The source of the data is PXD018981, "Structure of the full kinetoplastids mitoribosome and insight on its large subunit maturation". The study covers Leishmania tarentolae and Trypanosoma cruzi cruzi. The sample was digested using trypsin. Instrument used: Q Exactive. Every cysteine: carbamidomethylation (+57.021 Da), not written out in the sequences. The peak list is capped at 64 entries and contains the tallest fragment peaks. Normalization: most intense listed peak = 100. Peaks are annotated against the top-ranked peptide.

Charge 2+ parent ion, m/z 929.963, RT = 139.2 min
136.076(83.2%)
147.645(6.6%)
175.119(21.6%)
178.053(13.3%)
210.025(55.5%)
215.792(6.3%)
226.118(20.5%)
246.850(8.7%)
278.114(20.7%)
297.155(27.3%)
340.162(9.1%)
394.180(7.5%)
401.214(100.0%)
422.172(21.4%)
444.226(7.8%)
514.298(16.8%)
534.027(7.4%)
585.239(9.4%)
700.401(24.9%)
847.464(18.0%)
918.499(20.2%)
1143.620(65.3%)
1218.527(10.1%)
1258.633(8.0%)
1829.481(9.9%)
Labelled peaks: 136.076 is immonium Y | 175.119 is y1 | 226.118 is internal-PQ | 278.114 is internal-YN | 297.155 is internal-PQA | 340.162 is internal-NPQ | 401.214 is y3 | 422.172 is b3-NH3 | 444.226 is internal-PQAF | 514.298 is y4 | 585.239 is b4-NH3 | 700.401 is y6 | 847.464 is y7 | 918.499 is y8 | 1143.620 is y10
Best hit: QYFYNPQAFSVIPER
Assignment confidence: 99%
Elemental formula: C88H123N21O24
Calculated mass: 1857.9050 Da
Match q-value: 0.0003
Source protein: Uncharacterized protein (LtaPh_1612200, A0A640KCQ4)
Position in protein: 878-892
Protein's organism: Leishmania tarentolae
Observed mass: 1857.911 Da